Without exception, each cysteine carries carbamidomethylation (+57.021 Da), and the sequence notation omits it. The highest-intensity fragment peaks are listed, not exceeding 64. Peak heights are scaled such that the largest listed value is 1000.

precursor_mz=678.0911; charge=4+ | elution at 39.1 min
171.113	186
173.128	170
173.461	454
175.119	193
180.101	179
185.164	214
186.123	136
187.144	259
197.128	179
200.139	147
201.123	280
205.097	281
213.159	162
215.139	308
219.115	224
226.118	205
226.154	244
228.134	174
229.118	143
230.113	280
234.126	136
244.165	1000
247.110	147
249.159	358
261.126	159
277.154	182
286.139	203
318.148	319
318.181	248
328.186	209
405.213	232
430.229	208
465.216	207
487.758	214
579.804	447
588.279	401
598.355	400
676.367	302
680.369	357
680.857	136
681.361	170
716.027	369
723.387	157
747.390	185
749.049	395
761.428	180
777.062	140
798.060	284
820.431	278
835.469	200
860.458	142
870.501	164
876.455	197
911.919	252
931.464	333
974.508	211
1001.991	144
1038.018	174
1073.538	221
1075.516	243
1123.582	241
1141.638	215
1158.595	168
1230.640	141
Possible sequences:
1) FGLM[Oxidation]VADENDKITEFQEKPKEPK (0.90)
Mods: oxidation on M4
Elemental formula: C120H189N29O40S
Calculated mass: 2708.3367 Da
Precursor error: -0.5 ppm
Share of listed intensity explained: 30%
Stretches of unproven order: F1-G2, D7-I12, T13-K18, P19-E21, P22-K23
Annotated peaks: y2 = 244.165 | y5 = 598.355 | y19 3+ = 749.049 | y18 3+ = 716.027 | int. GLM[Oxidation] = 318.148 | y20 3+ = 798.060 | b2 = 205.097 | b3 = 318.181 | y2-H2O = 226.154 | y18 2+ = 1073.538 | b4 = 465.216 | int. VAD = 286.139 | y17 2+ = 1038.018 | y11 2+ isotope = 681.361 | y11 2+ = 680.857

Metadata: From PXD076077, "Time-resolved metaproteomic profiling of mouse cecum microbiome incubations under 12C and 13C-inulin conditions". The sample was digested using trypsin. MS instrument: Orbitrap Fusion | fragmentation: HCD.